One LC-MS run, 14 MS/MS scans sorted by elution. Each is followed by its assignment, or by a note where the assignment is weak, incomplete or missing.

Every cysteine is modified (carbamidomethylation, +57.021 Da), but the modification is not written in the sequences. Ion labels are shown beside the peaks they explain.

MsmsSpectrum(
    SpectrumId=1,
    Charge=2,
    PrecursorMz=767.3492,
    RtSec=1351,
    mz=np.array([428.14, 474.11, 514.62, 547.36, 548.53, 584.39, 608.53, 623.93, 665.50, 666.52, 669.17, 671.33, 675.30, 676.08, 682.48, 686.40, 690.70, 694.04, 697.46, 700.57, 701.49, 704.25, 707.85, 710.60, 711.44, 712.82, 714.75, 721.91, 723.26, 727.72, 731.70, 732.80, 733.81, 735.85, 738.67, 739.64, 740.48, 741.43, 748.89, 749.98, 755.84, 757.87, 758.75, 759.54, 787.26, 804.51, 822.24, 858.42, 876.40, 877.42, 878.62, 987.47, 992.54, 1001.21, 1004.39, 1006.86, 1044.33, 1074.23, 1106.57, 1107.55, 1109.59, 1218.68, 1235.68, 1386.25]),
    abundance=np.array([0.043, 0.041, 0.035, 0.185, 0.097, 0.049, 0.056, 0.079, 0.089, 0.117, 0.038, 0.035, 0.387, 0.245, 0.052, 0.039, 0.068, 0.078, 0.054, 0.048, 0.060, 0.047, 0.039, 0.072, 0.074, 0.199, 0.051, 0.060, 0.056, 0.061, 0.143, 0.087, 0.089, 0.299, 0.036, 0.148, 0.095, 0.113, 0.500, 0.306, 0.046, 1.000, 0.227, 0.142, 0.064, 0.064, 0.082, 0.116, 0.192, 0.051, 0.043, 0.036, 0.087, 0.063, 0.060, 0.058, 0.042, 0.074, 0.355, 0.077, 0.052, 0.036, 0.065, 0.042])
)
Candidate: no confident match

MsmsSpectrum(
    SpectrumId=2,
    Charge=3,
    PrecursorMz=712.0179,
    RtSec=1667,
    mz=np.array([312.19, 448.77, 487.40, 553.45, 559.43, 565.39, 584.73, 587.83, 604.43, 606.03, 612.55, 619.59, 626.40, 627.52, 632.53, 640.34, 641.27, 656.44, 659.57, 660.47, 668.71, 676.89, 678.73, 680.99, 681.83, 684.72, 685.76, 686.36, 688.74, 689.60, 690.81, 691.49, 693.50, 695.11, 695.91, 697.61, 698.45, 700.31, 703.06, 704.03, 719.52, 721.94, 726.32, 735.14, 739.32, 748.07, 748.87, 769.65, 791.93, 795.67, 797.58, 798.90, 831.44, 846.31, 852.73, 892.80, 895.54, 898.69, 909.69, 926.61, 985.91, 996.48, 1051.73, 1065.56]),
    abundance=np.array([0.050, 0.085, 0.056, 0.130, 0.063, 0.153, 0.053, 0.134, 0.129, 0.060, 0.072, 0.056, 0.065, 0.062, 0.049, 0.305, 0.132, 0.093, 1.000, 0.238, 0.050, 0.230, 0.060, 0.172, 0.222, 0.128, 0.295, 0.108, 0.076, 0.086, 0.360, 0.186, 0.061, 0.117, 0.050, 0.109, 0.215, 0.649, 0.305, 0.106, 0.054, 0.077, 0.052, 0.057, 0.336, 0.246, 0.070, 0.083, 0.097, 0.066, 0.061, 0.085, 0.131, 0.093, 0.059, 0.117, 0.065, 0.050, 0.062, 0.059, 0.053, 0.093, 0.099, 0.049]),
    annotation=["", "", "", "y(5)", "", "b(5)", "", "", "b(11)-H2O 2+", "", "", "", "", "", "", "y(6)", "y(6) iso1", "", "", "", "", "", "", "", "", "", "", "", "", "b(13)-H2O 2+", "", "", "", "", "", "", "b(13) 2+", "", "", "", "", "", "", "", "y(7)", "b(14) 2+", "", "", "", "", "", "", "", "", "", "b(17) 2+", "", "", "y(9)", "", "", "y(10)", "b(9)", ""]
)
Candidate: YTDGKPEFLSSGIVSTTGM(+15.99)K
Probability: 99%
Cleavages seen: 8 of 19

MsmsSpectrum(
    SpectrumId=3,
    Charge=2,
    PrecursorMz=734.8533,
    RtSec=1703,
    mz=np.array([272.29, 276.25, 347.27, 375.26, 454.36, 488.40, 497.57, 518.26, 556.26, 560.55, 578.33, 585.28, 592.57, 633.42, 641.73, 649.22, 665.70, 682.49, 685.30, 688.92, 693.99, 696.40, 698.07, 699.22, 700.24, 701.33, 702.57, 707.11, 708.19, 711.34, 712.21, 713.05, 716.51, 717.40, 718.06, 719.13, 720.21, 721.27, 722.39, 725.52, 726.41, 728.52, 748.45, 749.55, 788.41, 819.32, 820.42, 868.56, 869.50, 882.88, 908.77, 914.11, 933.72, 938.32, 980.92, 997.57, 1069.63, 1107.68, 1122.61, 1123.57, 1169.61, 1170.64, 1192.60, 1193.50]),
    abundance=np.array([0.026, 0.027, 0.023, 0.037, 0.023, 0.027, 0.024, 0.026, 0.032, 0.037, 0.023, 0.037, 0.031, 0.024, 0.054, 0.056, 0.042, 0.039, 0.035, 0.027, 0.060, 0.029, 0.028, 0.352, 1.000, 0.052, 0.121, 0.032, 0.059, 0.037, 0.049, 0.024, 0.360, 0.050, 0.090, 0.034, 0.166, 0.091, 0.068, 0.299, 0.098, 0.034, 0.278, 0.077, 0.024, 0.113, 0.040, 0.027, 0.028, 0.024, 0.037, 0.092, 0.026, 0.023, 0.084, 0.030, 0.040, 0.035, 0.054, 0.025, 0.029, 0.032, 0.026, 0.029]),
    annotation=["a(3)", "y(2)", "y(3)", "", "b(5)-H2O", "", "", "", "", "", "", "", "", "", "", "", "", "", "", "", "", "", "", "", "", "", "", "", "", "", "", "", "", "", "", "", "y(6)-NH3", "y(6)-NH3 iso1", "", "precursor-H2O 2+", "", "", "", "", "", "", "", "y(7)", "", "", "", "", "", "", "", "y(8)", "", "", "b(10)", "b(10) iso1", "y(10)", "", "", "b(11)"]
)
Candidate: GEITAEMQYVAEK
Probability: 98%
Cleavages seen: 5 of 12

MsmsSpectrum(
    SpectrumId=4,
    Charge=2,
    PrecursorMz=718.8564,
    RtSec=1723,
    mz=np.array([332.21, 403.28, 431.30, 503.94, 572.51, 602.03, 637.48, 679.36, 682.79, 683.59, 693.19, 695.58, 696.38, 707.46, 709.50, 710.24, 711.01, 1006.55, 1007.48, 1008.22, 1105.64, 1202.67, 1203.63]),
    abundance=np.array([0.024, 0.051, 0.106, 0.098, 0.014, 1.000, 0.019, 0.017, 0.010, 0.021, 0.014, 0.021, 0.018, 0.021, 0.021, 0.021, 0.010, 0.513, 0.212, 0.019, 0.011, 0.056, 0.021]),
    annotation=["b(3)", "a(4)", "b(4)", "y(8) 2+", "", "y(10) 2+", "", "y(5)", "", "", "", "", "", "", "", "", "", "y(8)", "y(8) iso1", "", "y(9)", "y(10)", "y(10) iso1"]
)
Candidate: YAPVPDDYEVIR
Probability: 90%
Cleavages seen: 4 of 11

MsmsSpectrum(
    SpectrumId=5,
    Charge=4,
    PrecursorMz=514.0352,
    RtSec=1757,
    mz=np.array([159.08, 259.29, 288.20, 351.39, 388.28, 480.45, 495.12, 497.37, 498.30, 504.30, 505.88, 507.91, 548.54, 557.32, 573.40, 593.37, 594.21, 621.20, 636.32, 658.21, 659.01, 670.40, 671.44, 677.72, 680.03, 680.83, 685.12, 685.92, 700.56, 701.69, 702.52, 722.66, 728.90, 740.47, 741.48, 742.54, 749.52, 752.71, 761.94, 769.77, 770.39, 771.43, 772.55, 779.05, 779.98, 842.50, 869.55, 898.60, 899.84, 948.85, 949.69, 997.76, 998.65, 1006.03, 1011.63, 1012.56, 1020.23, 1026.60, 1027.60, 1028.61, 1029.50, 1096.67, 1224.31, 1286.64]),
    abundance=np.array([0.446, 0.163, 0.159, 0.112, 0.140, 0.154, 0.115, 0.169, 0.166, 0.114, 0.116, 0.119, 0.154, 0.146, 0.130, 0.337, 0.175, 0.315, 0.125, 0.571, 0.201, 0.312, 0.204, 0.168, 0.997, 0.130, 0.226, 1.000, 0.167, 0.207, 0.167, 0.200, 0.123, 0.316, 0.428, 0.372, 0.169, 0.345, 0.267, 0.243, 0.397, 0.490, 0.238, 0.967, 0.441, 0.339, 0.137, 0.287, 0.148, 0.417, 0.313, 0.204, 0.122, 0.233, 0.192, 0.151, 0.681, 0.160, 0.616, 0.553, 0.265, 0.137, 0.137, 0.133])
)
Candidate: no reliable match

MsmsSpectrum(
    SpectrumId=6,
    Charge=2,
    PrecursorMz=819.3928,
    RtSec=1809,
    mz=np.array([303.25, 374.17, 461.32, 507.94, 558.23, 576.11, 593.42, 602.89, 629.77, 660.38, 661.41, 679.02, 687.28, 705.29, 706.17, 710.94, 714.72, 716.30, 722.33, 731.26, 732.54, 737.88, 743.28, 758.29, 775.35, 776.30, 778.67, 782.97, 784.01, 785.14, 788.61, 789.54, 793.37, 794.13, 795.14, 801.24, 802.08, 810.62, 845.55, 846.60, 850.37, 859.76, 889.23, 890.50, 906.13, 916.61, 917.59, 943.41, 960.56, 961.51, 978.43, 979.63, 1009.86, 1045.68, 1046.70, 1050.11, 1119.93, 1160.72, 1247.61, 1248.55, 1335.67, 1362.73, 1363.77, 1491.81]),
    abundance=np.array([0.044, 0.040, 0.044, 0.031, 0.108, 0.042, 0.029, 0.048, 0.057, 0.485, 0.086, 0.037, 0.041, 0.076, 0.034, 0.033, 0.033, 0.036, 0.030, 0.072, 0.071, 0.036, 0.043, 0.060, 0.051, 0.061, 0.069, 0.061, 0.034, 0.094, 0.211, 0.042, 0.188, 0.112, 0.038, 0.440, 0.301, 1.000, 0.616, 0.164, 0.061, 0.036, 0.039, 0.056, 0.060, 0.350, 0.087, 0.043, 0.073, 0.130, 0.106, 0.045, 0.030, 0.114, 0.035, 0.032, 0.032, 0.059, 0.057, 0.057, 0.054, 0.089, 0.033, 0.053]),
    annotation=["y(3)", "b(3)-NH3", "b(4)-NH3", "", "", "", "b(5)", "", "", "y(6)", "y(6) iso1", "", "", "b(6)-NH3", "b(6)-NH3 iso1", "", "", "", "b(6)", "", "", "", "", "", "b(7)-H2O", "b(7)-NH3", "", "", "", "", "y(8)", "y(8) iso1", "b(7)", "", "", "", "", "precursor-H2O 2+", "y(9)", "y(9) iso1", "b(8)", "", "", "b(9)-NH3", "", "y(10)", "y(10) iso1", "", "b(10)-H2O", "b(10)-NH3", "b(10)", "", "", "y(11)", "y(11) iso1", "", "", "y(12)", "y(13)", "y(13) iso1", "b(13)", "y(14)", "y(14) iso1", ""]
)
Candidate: QFDSDEAGGAPFLGVK
Probability: 99%
Cleavages seen: 9 of 15

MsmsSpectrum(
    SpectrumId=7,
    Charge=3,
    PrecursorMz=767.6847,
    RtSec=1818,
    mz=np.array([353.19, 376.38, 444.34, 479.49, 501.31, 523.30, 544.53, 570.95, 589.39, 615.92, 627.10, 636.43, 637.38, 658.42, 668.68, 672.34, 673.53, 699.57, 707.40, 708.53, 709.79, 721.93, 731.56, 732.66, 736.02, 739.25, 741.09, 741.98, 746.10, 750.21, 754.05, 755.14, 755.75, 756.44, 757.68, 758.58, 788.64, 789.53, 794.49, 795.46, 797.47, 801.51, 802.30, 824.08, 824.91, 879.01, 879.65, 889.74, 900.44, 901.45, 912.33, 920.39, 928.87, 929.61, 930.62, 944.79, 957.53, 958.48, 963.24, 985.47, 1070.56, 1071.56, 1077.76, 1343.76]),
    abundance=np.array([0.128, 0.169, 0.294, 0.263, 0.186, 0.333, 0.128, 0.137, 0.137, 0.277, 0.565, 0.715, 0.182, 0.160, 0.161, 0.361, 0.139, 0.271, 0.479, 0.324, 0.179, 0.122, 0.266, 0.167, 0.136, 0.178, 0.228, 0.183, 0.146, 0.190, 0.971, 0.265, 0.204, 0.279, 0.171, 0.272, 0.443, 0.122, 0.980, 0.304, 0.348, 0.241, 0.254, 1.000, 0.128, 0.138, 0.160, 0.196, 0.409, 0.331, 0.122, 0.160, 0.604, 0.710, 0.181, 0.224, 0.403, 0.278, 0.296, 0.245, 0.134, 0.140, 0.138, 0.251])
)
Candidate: unidentified

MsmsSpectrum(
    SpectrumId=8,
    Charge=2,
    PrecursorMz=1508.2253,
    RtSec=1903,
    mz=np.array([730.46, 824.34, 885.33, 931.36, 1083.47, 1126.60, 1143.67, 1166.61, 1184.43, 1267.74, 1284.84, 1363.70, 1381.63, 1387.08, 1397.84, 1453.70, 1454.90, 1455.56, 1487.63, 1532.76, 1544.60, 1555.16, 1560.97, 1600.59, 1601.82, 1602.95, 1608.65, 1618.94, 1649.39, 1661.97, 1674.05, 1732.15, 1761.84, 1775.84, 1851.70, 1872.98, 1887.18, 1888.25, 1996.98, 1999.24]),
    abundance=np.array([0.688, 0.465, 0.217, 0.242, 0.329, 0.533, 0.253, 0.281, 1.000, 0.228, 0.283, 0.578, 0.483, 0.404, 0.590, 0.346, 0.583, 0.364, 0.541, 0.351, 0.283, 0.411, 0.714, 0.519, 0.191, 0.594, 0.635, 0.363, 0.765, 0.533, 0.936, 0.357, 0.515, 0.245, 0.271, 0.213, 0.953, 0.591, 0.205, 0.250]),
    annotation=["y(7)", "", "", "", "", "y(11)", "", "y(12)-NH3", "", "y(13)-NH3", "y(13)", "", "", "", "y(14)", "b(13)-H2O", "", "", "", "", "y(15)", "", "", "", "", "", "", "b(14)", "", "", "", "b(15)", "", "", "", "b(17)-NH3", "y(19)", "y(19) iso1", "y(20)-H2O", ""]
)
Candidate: IEQQINCDQGDIGFITGPPSDPSLTGQK
Probability: 90%
Cleavages seen: 6 of 27

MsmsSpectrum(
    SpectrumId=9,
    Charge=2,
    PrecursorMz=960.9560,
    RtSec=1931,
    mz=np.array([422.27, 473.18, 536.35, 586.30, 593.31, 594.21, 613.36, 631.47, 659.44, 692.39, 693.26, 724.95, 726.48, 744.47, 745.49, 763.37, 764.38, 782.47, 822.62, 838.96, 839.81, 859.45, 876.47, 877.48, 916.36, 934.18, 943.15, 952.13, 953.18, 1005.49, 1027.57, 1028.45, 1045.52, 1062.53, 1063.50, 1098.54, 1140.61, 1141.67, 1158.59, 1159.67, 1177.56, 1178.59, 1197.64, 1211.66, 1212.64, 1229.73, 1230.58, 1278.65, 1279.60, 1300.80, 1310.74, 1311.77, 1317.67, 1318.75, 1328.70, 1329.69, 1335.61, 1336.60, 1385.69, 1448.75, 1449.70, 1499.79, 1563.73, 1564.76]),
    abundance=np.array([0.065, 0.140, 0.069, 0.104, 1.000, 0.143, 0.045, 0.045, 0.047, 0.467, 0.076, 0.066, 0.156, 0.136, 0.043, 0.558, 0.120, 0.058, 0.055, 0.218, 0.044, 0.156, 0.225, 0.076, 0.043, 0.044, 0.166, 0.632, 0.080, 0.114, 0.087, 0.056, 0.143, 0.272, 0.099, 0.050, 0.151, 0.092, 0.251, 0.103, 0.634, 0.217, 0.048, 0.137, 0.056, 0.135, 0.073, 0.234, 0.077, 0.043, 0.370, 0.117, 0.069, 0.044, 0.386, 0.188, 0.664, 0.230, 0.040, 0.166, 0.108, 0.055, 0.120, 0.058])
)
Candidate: none found

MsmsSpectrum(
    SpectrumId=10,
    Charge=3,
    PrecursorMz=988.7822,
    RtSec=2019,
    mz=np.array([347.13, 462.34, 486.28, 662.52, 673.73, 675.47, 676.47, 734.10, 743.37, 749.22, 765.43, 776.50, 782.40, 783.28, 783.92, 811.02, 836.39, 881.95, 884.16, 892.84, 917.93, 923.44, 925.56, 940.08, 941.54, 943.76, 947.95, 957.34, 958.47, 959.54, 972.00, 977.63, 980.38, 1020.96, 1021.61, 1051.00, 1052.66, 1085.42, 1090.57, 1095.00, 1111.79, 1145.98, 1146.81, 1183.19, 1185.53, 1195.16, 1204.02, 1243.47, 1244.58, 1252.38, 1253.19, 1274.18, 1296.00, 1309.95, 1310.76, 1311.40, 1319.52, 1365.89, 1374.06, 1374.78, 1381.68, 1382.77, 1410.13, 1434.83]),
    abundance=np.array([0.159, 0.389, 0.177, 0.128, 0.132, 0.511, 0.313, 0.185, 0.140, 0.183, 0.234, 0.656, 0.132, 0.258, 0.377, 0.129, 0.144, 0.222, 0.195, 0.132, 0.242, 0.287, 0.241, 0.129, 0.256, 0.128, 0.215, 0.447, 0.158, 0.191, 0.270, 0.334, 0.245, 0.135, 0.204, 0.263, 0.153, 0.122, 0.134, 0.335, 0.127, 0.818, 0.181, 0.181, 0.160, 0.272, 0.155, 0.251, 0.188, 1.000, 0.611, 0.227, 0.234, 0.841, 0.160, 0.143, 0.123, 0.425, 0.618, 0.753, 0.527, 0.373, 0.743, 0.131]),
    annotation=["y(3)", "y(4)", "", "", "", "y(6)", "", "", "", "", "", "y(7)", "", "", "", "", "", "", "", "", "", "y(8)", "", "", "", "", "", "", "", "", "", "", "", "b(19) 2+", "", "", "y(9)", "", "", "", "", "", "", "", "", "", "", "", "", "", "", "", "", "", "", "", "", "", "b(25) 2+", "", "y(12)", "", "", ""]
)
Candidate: KMESANYSDDGIATVSLEEFTNVDEAK picked at isotope +1
Probability: 90%
Cleavages seen: 8 of 26

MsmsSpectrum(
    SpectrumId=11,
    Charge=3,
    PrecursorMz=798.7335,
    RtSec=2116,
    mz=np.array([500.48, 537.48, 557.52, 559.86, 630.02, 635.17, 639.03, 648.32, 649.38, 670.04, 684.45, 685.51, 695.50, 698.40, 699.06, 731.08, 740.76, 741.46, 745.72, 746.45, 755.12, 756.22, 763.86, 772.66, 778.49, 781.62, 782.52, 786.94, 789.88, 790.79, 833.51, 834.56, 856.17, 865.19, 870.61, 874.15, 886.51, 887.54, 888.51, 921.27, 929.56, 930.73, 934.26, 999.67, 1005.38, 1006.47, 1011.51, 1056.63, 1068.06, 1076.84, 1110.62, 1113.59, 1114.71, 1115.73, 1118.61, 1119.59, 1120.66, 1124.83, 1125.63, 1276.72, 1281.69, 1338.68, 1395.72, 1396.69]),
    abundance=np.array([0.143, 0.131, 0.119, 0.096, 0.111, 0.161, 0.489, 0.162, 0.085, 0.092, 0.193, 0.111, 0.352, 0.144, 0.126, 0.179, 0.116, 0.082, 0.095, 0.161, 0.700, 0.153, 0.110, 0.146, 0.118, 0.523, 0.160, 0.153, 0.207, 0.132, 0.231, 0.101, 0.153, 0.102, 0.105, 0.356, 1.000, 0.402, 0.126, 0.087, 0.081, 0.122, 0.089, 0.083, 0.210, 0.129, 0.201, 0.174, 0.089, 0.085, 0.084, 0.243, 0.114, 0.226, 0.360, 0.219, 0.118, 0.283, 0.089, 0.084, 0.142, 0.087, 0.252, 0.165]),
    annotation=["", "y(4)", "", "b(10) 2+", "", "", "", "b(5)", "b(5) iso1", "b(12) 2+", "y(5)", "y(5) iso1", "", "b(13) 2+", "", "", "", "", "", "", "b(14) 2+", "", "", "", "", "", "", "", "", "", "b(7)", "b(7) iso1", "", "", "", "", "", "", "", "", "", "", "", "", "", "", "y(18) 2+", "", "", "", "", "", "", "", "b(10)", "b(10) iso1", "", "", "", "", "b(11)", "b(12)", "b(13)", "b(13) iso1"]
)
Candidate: IEEYLGQTAIYGGINSFYNLK picked at isotope +1
Probability: 85%
Cleavages seen: 10 of 20

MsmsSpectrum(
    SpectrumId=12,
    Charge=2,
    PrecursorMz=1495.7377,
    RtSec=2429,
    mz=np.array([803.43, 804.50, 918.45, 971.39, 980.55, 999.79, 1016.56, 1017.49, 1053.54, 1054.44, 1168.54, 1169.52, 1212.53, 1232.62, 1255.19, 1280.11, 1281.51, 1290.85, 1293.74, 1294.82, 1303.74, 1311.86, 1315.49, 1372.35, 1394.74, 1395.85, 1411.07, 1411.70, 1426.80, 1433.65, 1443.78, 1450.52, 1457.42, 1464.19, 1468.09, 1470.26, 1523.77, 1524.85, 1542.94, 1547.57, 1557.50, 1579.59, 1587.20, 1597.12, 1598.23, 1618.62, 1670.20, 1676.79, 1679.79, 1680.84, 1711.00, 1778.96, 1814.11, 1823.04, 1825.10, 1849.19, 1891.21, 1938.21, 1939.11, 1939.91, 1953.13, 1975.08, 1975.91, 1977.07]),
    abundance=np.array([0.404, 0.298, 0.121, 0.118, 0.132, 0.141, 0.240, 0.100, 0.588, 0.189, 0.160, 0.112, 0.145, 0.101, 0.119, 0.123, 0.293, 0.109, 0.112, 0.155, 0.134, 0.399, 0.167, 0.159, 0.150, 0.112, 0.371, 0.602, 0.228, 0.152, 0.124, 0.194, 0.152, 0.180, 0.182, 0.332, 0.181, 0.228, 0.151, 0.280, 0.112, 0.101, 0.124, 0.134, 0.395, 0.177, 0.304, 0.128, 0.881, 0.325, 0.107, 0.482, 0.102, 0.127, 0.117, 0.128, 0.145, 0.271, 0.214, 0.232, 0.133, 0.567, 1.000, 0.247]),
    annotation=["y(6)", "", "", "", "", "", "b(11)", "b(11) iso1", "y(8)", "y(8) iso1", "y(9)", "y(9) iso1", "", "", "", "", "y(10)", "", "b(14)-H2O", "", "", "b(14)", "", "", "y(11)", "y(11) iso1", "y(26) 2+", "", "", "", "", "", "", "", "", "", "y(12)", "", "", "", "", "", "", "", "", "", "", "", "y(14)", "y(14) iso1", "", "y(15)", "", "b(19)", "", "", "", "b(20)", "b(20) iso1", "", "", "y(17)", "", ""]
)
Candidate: GLPFLSGEGSAPVVGVEILDSYPEDWEK
Probability: 90%
Cleavages seen: 10 of 27

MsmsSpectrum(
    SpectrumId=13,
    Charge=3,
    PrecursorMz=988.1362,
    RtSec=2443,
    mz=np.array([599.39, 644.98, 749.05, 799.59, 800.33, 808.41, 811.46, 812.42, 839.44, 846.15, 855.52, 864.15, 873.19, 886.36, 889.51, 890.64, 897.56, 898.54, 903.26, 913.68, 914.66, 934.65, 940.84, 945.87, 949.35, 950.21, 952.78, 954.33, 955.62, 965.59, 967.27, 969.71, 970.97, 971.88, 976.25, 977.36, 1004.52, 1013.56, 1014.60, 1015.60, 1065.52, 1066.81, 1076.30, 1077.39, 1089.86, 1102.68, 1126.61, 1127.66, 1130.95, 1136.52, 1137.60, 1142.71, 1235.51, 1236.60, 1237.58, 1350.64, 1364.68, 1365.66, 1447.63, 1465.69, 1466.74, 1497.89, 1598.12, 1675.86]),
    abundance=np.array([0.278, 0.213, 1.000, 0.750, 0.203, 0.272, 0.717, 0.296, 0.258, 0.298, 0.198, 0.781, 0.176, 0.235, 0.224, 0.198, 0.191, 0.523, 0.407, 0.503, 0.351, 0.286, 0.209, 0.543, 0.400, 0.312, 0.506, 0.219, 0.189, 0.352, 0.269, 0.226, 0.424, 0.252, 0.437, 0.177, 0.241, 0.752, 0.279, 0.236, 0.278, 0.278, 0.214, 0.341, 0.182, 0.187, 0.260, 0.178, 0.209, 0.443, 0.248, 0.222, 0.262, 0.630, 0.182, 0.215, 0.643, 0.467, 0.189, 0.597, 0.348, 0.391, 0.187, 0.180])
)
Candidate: not identified

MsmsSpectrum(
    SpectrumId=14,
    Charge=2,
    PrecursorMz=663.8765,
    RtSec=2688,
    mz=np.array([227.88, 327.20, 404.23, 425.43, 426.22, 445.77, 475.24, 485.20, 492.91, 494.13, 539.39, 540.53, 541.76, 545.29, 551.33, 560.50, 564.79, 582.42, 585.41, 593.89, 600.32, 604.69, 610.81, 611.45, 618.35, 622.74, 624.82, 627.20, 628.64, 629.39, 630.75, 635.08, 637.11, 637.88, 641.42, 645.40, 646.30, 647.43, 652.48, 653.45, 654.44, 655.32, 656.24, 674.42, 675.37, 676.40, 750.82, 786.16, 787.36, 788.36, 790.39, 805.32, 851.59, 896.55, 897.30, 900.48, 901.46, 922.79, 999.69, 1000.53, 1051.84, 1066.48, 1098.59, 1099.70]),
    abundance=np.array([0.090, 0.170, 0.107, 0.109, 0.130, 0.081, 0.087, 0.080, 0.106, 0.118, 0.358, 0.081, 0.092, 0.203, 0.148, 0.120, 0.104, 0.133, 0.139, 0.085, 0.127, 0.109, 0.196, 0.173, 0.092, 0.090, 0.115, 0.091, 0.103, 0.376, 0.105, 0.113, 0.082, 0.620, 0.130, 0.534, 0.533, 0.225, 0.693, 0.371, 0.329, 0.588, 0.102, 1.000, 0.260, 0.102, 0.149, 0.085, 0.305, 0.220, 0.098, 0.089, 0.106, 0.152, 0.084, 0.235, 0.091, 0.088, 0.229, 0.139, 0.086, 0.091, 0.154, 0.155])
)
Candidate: unidentified

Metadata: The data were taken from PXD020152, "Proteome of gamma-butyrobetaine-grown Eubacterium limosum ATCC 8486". Biological source: Eubacterium limosum. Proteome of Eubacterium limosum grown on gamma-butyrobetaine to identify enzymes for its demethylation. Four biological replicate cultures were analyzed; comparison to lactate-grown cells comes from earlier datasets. Recorded for this sample: strain: ATCC 8486; genome: CP019962.1; material: cells; treatment: gamma-butyrobetaine as growth substrate; dose: 50 mM; medium: defined anaerobic low salt medium. Cleavage enzyme: trypsin. Mass spectrometer: Orbitrap Fusion. MS2 resolution: low (0.5 m/z tolerance).